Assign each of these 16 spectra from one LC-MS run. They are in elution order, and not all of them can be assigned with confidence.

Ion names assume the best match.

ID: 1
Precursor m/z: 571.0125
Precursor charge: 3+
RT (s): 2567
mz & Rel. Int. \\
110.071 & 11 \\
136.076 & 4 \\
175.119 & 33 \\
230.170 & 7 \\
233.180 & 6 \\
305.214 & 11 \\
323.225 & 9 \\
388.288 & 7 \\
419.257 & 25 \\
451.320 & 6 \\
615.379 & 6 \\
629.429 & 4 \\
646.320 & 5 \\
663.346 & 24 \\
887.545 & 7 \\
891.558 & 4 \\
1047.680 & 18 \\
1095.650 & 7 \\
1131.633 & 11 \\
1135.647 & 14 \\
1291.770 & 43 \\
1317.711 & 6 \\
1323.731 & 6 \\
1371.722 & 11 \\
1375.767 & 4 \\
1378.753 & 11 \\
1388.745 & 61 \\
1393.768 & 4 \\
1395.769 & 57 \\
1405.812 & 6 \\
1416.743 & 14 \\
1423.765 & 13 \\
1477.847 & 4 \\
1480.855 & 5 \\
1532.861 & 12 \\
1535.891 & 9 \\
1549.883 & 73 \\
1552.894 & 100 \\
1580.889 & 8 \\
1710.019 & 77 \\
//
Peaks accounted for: y(1) 175.119, y(5) 663.346, y(6) 1095.650, y(8) 1291.770, b(1) 419.257, b(3) 615.379, b(4) 1047.680, y(5)-NH3 646.320, precursor 1710.019, int. PVK[TMTpro] 629.429, imm(Y) 136.076, tag ion 305.214
Candidate: [TMTpro]-NPVK[TMTpro]PLYDR isolated at M+1
Probability: 98%
Close rivals: none close

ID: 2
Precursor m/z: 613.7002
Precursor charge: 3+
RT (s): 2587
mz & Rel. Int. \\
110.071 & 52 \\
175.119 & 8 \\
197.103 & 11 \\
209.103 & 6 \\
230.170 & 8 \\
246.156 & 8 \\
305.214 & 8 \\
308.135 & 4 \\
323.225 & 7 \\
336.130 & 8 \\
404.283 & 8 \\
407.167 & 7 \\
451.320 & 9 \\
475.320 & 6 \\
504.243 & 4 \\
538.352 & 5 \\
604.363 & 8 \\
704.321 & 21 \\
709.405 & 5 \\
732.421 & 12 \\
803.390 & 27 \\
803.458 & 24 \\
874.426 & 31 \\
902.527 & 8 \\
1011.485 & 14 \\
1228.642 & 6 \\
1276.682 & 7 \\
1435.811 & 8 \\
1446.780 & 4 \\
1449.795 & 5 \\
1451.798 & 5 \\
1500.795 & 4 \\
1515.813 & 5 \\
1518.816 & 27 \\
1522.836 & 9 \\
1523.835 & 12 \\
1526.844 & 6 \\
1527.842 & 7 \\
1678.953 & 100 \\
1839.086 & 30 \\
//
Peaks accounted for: y(1) 451.320, y(3) 709.405, y(6) 1435.811, b(1) 404.283, precursor 1839.086, tag ion 305.214
Candidate: [TMTpro]-VYMK[TMTpro]EEK[TMTpro]
Probability: 30%
Close rivals: none close

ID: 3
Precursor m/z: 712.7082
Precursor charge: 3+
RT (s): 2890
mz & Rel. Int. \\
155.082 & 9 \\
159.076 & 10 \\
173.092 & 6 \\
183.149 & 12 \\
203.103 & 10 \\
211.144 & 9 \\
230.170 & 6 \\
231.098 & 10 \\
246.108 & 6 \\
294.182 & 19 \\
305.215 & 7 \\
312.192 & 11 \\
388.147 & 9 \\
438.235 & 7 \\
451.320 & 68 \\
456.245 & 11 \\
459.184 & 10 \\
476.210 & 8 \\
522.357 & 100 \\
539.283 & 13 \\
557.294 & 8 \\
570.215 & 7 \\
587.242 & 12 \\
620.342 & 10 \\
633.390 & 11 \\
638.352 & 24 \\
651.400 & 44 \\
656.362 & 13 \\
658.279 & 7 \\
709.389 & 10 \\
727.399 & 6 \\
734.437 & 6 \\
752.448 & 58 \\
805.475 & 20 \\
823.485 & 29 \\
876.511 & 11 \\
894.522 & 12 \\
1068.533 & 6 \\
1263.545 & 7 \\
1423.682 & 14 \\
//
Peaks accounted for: y(1) 451.320, y(2) 522.357, y(3) 651.400, y(4) 752.448, y(5) 823.485, y(6) 894.522, b(2) 159.076, b(3) 246.108, b(5) 456.245, b(6) 557.294, b(7) 656.362, b(8) 727.399, y(3)-H2O 633.390, y(4)-H2O 734.437, y(5)-H2O 805.475, y(6)-H2O 876.511, b(5)-H2O 438.235, b(6)-H2O 539.283, b(7)-H2O 638.352, b(8)-H2O 709.389, int. AT-H2O 155.082, int. AT 173.092, int. PL-CO 183.149, int. TE-CO 203.103, int. PL 211.144, int. TE 231.098, int. PLT-H2O 294.182, int. PLT 312.192, int. TGND 388.147, tag ion 305.215
Candidate: TGSPLTVATGNDQAATEAK[TMTpro]
Probability: 99%
Close rivals: none close

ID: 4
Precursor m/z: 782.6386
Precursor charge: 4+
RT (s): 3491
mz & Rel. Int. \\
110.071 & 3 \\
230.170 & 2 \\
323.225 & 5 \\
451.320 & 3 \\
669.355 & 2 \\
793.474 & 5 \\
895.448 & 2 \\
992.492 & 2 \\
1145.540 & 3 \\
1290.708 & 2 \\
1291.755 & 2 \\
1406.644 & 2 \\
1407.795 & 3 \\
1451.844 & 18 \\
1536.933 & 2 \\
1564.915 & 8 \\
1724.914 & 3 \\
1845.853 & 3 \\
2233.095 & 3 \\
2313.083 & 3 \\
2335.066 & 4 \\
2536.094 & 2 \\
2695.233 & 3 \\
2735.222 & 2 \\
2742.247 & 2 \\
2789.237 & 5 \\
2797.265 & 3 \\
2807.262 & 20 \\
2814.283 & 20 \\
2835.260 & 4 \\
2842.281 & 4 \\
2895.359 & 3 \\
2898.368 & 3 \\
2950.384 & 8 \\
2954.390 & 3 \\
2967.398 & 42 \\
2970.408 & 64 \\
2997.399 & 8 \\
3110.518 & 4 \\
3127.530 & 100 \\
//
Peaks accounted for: y(1) 451.320, y(5) 793.474, y(13) 1724.914, y(17) 2233.095, b(3) 669.355, b(5) 895.448, b(7) 1145.540, b(17) 2335.066, precursor 3127.530
Candidate: [TMTpro]-YNSPELDEEGYSIRPEEPGSTK[TMTpro] with a sodium ion in place of a proton (+21.982 Da); the site is not settled
Probability: 40%
Close rivals: none close

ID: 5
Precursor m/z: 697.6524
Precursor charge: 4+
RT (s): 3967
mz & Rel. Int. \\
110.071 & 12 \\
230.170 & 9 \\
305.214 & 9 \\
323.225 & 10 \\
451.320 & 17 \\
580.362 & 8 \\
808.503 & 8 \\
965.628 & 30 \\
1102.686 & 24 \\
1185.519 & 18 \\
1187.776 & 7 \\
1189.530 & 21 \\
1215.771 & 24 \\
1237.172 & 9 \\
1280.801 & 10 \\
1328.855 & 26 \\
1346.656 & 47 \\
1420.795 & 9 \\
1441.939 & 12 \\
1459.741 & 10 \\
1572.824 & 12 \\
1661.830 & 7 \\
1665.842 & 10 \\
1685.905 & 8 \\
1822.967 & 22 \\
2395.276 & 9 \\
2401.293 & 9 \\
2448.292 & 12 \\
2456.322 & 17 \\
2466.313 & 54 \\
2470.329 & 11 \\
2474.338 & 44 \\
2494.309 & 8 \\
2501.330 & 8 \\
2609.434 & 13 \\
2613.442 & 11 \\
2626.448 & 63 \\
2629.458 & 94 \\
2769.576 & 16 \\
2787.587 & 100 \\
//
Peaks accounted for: y(1) 451.320, y(2) 580.362, y(9) 1346.656, y(10) 1459.741, y(11) 1572.824, y(12) 1685.905, y(13) 1822.967, b(3) 965.628, b(4) 1102.686, b(5) 1215.771, b(6) 1328.855, b(7) 1441.939, a(5) 1187.776, precursor 2787.587, imm(H) 110.071, tag ion 305.214
Candidate: [TMTpro]-LK[TMTpro]DHLLIPVSNSEMEK[TMTpro] + a sodium ion in place of a proton (+21.982 Da) (site open)
Probability: 40%
Close rivals: none close

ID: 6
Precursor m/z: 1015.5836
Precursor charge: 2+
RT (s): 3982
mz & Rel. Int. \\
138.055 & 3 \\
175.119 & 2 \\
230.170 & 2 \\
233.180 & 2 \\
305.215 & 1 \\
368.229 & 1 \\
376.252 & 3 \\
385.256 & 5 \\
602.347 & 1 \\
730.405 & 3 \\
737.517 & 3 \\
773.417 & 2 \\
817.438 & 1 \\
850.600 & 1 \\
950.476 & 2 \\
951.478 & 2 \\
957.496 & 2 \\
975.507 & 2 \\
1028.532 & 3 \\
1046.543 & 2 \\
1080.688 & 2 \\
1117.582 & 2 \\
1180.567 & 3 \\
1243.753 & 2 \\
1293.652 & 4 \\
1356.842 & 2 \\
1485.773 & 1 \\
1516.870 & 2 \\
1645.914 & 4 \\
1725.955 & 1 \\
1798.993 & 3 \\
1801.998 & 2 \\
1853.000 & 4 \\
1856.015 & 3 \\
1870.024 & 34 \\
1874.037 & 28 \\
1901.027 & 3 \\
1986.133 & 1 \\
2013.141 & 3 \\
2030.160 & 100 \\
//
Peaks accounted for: y(1) 175.119, y(3) 385.256, y(7) 950.476, y(9) 1180.567, y(10) 1293.652, b(1) 737.517, b(2) 850.600, b(4) 1080.688, b(5) 1243.753, b(6) 1356.842, b(7) 1516.870, b(8) 1645.914, y(3)-NH3 368.229, precursor 2030.160, tag ion 305.215, y(7)+i 951.478
Candidate: [TMTpro]-K[TMTpro]ITEYLC[Carbamidomethyl]EPLR
Probability: 99%
Close rivals: none close

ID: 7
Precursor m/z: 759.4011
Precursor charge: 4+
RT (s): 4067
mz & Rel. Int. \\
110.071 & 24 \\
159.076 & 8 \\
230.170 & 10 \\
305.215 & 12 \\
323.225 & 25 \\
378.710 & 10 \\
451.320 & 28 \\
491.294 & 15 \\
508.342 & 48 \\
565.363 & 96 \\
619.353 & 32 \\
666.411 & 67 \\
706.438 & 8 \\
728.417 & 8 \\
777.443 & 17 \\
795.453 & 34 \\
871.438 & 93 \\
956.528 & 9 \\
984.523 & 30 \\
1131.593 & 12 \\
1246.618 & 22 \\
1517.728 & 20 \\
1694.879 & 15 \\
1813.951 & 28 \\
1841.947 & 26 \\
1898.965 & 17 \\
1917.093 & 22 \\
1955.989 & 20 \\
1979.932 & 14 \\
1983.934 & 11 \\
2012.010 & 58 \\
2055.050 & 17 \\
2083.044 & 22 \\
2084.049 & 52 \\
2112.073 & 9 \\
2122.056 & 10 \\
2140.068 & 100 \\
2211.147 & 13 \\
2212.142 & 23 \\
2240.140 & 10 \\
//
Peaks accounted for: y(1) 451.320, y(2) 508.342, y(18) 2240.140, b(18)(2+) 1131.593, tag ion 305.215
Candidate: [TMTpro]-RDSEMAVIVQDTETVPSVM[Oxidation]DGK[TMTpro] isolated at M+3
Probability: 25%
Close rivals: [TMTpro]-RDSEM[Oxidation]AVIVQDTETVPSVMDGK[TMTpro] isolated at M+3, probability 5%

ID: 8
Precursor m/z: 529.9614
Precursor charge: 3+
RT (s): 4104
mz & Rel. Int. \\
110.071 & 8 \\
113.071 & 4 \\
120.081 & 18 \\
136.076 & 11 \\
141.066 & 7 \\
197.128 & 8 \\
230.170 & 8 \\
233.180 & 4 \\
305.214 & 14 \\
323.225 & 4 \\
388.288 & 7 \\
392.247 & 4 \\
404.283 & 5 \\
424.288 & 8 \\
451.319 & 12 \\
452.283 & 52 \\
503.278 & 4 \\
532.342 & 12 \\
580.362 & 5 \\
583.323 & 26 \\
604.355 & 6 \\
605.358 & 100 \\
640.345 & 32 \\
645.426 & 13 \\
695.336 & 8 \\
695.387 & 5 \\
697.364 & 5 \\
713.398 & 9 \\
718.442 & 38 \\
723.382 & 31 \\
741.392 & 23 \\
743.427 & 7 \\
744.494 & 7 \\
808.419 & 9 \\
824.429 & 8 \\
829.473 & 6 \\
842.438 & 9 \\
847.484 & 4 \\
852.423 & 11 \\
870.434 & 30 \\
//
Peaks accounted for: y(1) 451.319, y(3) 605.358, y(4) 718.442, y(5) 847.484, y(7)(2+) 503.278, b(1) 452.283, b(2) 583.323, b(3) 640.345, b(4) 741.392, b(5) 870.434, y(5)-H2O 829.473, b(4)-H2O 723.382, b(5)-H2O 852.423, a(1) 424.288, a(4) 713.398, a(5) 842.438, imm(F) 120.081, tag ion 305.214
Candidate: [TMTpro]-FMGTELN[Ammonia-loss]GK[TMTpro]
Probability: 75%
Close rivals: none close

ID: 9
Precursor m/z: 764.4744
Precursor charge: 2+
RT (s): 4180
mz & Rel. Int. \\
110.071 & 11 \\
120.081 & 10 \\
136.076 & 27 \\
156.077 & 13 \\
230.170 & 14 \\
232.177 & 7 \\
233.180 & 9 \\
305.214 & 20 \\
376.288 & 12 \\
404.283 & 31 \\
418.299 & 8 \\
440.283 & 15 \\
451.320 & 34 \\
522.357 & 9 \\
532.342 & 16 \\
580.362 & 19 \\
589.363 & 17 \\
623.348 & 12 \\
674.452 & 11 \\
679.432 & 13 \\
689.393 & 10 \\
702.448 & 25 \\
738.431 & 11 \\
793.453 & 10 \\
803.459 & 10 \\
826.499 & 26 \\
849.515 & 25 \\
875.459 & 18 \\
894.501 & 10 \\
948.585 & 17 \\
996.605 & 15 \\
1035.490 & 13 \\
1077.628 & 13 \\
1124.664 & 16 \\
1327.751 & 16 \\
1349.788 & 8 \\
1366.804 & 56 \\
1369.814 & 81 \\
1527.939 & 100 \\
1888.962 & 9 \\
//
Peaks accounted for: y(1) 451.320, y(2) 580.362, y(3) 679.432, y(4) 826.499, y(6) 996.605, y(7) 1124.664, b(1) 404.283, b(2) 532.342, b(3) 589.363, b(4) 702.448, b(5) 849.515, b(6) 948.585, b(7) 1077.628, a(1) 376.288, a(4) 674.452, precursor 1527.939, imm(F) 120.081, tag ion 305.214
Candidate: [TMTpro]-VQGIFVEK[TMTpro]
Probability: 99%
Close rivals: none close

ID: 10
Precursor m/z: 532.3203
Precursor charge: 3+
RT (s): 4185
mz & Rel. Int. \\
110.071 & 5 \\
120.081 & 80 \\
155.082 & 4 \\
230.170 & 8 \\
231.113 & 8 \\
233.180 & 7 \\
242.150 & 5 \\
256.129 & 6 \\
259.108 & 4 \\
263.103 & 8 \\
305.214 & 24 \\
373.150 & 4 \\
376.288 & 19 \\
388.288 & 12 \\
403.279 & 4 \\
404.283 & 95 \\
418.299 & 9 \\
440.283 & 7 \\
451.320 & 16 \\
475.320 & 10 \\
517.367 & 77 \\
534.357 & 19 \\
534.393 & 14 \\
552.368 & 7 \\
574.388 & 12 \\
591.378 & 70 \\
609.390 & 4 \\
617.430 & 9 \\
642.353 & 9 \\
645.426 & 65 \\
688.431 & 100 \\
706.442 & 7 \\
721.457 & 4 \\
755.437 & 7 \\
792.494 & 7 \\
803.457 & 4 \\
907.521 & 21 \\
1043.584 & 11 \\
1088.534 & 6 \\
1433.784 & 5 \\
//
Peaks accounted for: y(1) 451.320, y(2) 534.357, y(3) 591.378, y(4) 688.431, y(5) 803.457, b(1) 404.283, b(2) 517.367, b(3) 645.426, b(4) 792.494, b(5) 907.521, b(7)-H2O 1043.584, a(1) 376.288, a(3) 617.430, int. PG 155.082, int. LQ 242.150, int. FD 263.103, imm(F) 120.081, tag ion 305.214
Candidate: [TMTpro]-VLQFDPGT[Dehydrated]K[TMTpro]
Probability: 70%
Close rivals: none close

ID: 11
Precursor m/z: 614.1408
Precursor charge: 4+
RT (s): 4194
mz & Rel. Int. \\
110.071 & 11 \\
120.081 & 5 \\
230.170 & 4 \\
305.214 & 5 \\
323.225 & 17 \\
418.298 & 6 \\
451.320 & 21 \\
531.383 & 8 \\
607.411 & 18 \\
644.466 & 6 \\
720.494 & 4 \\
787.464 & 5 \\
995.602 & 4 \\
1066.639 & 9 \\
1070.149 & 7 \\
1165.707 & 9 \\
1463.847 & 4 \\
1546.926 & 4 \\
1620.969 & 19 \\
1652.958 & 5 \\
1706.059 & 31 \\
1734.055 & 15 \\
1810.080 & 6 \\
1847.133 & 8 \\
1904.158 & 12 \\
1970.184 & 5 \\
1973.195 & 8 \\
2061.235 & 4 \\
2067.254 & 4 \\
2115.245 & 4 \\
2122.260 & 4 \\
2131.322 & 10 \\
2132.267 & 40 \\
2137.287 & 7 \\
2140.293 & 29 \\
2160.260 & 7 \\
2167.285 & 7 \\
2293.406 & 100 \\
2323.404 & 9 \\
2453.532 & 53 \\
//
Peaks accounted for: y(1) 451.320, y(2) 607.411, y(3) 720.494, b(1) 418.298, b(2) 531.383, b(10) 1620.969, b(11) 1734.055, b(12) 1847.133, a(11) 1706.059, precursor 2453.532, tag ion 305.214
Candidate: [TMTpro]-IIPPPGATK[TMTpro]DILRK[TMTpro] and a sodium ion in place of a proton (+21.982 Da), position not fixed by the fragments
Probability: 40%
Close rivals: none close

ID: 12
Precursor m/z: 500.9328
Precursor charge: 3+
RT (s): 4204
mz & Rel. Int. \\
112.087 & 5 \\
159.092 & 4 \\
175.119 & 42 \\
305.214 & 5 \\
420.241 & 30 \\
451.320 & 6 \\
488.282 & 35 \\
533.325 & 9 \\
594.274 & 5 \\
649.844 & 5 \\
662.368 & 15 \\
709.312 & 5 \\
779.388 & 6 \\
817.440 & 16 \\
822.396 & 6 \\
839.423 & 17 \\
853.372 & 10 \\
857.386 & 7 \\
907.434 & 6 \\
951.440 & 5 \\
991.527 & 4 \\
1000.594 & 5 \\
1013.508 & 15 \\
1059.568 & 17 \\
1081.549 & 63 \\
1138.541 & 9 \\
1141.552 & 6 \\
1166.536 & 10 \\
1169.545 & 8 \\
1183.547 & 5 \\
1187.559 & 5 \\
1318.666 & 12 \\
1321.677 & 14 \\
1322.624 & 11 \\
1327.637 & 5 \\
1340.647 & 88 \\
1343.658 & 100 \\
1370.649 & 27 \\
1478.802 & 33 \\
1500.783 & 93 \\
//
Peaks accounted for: y(1) 175.119, y(4) 488.282, y(7) 839.423, y(9) 1081.549, b(1) 420.241, b(2) 533.325, b(3) 662.368, b(6) 1013.508, y(6)-NH3 709.312, y(7)-NH3 822.396, y(8)-NH3 951.440, precursor 1500.783, imm(R-NH3) 112.087, tag ion 305.214
Candidate: [TMTpro]-DLELTDLAER plus a sodium ion in place of a proton (+21.982 Da), site not determined
Probability: 90%
Close rivals: none close

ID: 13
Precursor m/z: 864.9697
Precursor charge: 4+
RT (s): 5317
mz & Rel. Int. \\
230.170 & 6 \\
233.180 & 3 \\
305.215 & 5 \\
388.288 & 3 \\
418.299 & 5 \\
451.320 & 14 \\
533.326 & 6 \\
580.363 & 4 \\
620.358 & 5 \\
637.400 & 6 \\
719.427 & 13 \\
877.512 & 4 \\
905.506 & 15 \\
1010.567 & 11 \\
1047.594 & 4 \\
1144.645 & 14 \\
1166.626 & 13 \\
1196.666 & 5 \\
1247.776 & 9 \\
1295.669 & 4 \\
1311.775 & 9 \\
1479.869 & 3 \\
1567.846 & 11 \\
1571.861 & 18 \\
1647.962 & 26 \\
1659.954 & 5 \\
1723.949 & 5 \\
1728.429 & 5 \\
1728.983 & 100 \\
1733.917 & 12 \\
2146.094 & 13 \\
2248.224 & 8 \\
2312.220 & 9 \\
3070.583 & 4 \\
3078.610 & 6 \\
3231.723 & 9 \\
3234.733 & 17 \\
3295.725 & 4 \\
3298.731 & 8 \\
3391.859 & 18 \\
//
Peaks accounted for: y(1) 451.320, y(2) 637.400, y(6) 1047.594, y(7) 1144.645, y(8) 1295.669, y(12) 1733.917, y(15) 2146.094, b(5) 1311.775, b(8) 1723.949, b(5)-CH4SO 1247.776, b(8)-CH4SO 1659.954, tag ion 305.215
Candidate: [TMTpro]-M[Oxidation]LQWK[TMTpro]PWEPLVEEPPANQWK[TMTpro] and a sodium ion in place of a proton (+21.982 Da), position not fixed by the fragments
Probability: 30%
Close rivals: [TMTpro]-MLQW[Oxidation]K[TMTpro]PWEPLVEEPPANQWK[TMTpro] with a sodium ion in place of a proton (+21.982 Da); the site is not settled, probability 5%

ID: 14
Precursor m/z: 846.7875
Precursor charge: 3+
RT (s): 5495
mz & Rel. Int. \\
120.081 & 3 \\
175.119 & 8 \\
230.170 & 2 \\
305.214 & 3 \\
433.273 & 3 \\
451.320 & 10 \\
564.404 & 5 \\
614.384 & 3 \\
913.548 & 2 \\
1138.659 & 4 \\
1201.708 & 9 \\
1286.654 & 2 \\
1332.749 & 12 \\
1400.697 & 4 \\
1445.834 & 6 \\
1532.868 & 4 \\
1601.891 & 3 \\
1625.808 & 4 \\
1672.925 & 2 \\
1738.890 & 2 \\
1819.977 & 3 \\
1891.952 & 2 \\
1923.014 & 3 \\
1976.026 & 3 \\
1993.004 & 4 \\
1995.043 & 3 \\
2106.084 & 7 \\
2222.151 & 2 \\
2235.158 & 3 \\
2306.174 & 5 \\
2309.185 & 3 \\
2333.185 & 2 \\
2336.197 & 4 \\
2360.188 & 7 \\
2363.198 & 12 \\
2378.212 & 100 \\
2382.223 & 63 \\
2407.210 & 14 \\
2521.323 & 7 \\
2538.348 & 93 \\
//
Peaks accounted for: none made
Candidate: unidentified

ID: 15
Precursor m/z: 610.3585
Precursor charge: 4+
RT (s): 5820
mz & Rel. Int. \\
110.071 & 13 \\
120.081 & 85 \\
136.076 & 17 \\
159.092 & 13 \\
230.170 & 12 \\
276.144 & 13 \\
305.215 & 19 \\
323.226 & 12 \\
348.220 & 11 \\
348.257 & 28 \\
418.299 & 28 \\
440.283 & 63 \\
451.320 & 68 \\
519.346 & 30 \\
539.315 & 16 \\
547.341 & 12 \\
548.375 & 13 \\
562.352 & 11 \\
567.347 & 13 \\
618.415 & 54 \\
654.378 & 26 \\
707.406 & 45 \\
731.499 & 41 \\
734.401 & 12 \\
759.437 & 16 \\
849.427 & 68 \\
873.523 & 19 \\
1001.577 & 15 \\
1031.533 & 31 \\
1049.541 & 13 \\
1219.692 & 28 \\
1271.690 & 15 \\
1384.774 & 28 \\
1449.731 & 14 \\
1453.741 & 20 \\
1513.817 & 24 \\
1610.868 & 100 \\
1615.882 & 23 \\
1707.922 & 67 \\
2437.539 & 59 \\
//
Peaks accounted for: y(1) 451.320, y(9) 1271.690, y(10) 1384.774, y(11) 1513.817, y(12) 1610.868, y(13) 1707.922, b(1) 418.299, b(2) 519.346, b(3) 618.415, b(4) 731.499, y(2)-NH3 562.352, tag ion 305.215
Candidate: [TMTpro]-LTVLPPELGNLDLTGQK[TMTpro] and a sodium ion in place of a proton (+21.982 Da), position not fixed by the fragments
Probability: 90%
Close rivals: none close

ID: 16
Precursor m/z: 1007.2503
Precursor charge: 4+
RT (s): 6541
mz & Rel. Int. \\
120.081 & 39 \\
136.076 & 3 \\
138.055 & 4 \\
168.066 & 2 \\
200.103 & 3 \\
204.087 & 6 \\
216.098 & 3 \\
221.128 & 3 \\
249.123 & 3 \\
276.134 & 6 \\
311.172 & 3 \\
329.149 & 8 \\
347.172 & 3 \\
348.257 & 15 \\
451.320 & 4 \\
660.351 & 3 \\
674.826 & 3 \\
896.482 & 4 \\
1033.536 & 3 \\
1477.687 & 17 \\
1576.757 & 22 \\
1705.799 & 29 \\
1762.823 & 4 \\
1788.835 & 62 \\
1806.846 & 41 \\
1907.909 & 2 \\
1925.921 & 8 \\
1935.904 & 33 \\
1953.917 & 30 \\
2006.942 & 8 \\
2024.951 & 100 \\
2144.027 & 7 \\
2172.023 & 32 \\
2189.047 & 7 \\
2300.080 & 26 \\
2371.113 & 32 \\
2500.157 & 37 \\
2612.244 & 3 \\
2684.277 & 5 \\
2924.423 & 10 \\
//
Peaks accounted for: y(2) 329.149, b(3) 660.351, b(5) 896.482, b(6) 1033.536, b(9)(2+) 674.826, b(10) 1477.687, b(11) 1576.757, b(12) 1705.799, b(13) 1806.846, b(14) 1953.917, b(15) 2024.951, b(16) 2172.023, b(17) 2300.080, b(18) 2371.113, b(19) 2500.157, b(21) 2684.277, b(13)-H2O 1788.835, b(14)-H2O 1935.904, b(15)-H2O 2006.942, a(14) 1925.921, a(16) 2144.027, int. QA 200.103, int. NT 216.098, int. TF-CO 221.128, int. TF 249.123, int. FQ 276.134, int. AFQ 347.172, imm(F) 120.081, imm(Y) 136.076
Candidate: [TMTpro]-PEEVHHGEEEVETFAFQAEIAQLMSLIINTFY
Probability: 98%
Close rivals: none close

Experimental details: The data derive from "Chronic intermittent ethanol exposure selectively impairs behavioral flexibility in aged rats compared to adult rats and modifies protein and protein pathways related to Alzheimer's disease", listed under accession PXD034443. Species of origin: Rattus norvegicus. The sample: material: hippocampus; time: aged (70 weeks old at start); tmt mix: ethanol gavage and water gavage rats; fraction: 12. Protein digestion was performed with trypsin. The instrument used was Q Exactive HF.